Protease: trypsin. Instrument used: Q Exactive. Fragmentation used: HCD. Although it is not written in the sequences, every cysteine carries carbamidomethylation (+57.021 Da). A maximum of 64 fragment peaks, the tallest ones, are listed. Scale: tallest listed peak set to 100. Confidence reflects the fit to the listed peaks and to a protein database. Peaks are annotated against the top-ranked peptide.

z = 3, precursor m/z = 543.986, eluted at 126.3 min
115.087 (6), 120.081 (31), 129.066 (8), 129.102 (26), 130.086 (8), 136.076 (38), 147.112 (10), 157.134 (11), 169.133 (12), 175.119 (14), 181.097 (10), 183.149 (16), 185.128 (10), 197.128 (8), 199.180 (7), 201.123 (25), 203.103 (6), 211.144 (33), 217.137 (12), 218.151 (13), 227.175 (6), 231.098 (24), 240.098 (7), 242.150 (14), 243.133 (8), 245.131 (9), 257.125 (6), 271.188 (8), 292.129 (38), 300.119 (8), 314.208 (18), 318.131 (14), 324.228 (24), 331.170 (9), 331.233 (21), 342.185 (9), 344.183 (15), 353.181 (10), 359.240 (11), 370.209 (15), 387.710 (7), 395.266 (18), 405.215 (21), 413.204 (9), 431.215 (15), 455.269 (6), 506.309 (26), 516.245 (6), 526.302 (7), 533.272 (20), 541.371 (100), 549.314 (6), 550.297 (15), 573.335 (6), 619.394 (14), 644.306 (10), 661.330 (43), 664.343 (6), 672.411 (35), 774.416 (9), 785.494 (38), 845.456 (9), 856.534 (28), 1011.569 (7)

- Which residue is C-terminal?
  The residue is lysine (K).

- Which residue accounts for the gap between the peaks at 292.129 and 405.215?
  The interval measures 113.086 and matches leucine or isoleucine (L/I), residue mass 113.084.

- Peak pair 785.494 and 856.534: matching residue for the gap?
  The spacing comes out at 71.040. That corresponds to alanine (A), residue mass 71.037.

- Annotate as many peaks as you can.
  y1	147.11
y2	218.15
y3	331.23
y5	541.37
y5++	271.19
y6	672.41
y7	785.49
y8	856.53
b2	292.13
b3	405.22
b4	533.27
b5	661.33
b6	774.42
b7	845.46
y1-H2O	129.10
y1-NH3	130.09
y2-NH3	201.12
y3-NH3	314.21
b4-NH3	516.25
b5-NH3	644.31
internal-LA-CO	157.13
internal-PL-CO	183.15
internal-LA	185.13
internal-LL-CO	199.18
internal-PL	211.14
internal-LM-CO	217.14
internal-LL	227.18
internal-QL	242.15
internal-LM	245.13
internal-QQ	257.13
internal-PLL	324.23
internal-LMP	342.19
internal-QLQ	370.21
internal-PLLA	395.27
internal-LMPL	455.27
imm. Y	136.08

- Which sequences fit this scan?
  1) YQLQQLALMPLLAK (99%)

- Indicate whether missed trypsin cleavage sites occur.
  There are none.

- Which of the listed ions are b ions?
  b2, b3, b4, b5, b6 and b7.

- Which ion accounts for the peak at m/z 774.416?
  m/z 774.416 is identified as b6, representing the first 6 residues (YQLQQL), charge 1+.